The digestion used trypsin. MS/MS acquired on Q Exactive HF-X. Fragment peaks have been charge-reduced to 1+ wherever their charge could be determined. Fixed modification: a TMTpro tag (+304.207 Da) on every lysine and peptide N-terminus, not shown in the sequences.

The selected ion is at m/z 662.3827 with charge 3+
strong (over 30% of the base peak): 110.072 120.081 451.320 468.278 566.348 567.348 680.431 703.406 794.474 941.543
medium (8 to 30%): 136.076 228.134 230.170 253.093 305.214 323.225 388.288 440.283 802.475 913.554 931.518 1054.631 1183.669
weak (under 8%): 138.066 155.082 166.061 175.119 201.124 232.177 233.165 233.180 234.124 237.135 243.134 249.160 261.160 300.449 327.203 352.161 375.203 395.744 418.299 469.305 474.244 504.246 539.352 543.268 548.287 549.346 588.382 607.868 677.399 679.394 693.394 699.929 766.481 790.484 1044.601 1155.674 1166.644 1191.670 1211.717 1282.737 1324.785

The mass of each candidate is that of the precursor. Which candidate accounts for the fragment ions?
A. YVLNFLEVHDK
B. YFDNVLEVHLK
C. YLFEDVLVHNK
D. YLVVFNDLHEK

YVLNFLEVHDK, candidate A. Matched b and y ion counts: 15 for A, 2 for B, 2 for C and 4 for D.

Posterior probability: 99%
Ions assigned: immonium H 110.07 | immonium F 120.08 | immonium Y 136.08 | internal-LN 228.13 | internal-FL-CO 233.17 | internal-VH 237.14 | internal-LE 243.13 | internal-HD 253.09 | internal-FL 261.16 | cleaved tag 305.21 | internal-VLN 327.20 | internal-VHD 352.16 | internal-LNF 375.20 | a1 440.28 | y1 451.32 | b1 468.28 | internal-NFLE 504.25 | a2 539.35 | y2 566.35 | b2 567.35 | b3 680.43 | y3 703.41 | a4 766.48 | b4 794.47 | y4 802.48 | y5 931.52 | b5 941.54 | y6 1044.60 | b6 1054.63 | a7 1155.67 | b7-NH3 1166.64 | b7 1183.67 | y7 1191.67 | b8 1282.74